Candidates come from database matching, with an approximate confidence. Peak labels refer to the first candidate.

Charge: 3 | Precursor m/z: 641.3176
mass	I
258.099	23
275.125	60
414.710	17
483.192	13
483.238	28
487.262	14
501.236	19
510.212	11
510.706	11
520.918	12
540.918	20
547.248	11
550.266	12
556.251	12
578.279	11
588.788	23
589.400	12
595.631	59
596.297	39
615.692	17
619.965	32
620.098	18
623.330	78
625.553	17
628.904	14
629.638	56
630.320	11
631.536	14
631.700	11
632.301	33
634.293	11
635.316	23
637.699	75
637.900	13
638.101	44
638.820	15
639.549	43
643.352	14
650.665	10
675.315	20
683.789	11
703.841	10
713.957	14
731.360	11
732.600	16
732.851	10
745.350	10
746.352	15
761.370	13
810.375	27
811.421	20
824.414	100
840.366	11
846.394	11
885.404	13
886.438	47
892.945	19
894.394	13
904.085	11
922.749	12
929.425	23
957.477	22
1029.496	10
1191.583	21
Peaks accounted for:
824.414: y18^2+
275.125: b2
595.631: y19^3+
886.438: y9
596.297: y12^2+
483.238: b10^2+
635.316: precursor-H2O^3+
957.477: y10
1191.583: y12
892.945: y19^2+
414.710: b9^2+
643.352: y6
487.262: y4
731.360: b8
703.841: y15^2+
Rank 1: HHGALGSAPHAGADGVPSQR (prob. 99%)
PTMs: none | Formula: C80H124N30O26 | Share of listed intensity explained: 34% | Cleavages seen: 9 of 19 | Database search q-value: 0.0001 | Protein: Uncharacterized protein (TGME49_250700, A0A125YPU9) | Residues: 746-765 | Taxon: Toxoplasma gondii | Stretches of unproven order: G3-L5, G6-A8, G12-D14, G15-V16, P17-R20

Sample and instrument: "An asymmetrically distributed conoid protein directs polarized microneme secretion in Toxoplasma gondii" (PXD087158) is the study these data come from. The sample under study is from Toxoplasma gondii ME49. Proximity-labelling proteomics in Toxoplasma gondii to map protein neighbourhoods of the inner conoid. CF5-TurboID samples were compared with cytosolic TurboID controls, and N- and C-terminal ICAT TurboID fusions were compared with matching controls, with two to three biological replicates each. The sample: extract: streptavidin enrichment of biotinylated proteins, in-gel tryptic digest. Digestion enzyme: trypsin.